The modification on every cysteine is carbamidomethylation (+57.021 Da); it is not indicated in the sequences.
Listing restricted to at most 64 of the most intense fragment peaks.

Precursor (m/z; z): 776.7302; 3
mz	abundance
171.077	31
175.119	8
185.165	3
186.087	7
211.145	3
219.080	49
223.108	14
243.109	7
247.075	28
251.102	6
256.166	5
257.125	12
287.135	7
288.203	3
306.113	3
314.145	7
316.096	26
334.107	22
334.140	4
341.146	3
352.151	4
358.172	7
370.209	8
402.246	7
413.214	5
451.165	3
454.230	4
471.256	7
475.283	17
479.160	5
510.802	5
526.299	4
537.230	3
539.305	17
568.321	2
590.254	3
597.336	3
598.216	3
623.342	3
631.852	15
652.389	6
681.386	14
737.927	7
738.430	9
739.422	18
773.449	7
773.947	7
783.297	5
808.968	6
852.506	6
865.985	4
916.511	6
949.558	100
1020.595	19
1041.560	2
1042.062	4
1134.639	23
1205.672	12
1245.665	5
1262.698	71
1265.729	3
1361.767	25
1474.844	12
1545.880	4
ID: DMSYTNAALVGANAPLSLHNLR
Probability correct: 99%
Molecular formula: C100H162N30O32S; Theoretical neutral mass: 2327.1692 Da; Precursor mass error: -0.2 ppm; Explained intensity: 90%; Bonds covered: 20 of 21; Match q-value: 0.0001; Species: Synechocystis sp.; Stretches of unproven order: D1-M2
Fragment annotation:
  175.12 y(1)
  186.09 int NA
  211.15 int PL
  219.08 a(2)
  223.11 int SY-28
  243.11 int GAN
  247.08 b(2)
  251.10 int SY
  256.17 int AAL
  257.13 int NAA
  287.14 int TNA
  288.20 y(2)
  306.11 a(3)
  314.15 int GANA
  316.10 b(3)-18
  334.11 b(3)
  334.14 int SYT-18
  352.15 int SYT
  358.17 int TNAA
  370.21 int NAAL
  402.25 y(3)
  475.28 y(8)^2
  479.16 b(4)-18
  510.80 y(9)^2
  539.31 y(4)
  598.22 b(5)
  623.34 y(12)-17^2
  631.85 y(12)^2
  652.39 y(5)
  681.39 y(13)^2
  737.93 y(14)^2
  738.43 y(14)^2 M+1
  739.42 y(6)
  773.45 y(15)^2
  773.95 y(15)^2 M+1
  783.30 b(7)
  808.97 y(16)^2
  852.51 y(7)
  865.99 y(17)^2
  916.51 y(18)^2
  949.56 y(8)
  1020.60 y(9)
  1041.56 y(20)^2
  1042.06 y(20)^2 M+1
  1134.64 y(10)
  1205.67 y(11)
  1245.67 y(12)-17
  1262.70 y(12)
  1361.77 y(13)
  1474.84 y(14)
  1545.88 y(15)

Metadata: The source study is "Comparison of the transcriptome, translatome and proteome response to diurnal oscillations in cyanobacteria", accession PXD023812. The sample material stems from Synechocystis sp. PCC 6803 substr. GT-I. Recorded for this sample: strain: PCC 6803 substrain GT-I; material: cells; medium: BG-11; setting: turbidostat photobioreactor, artificial day-night light regime, 7% CO2. The digest was prepared with trypsin. MS instrument: Q Exactive HF | fragmentation: HCD.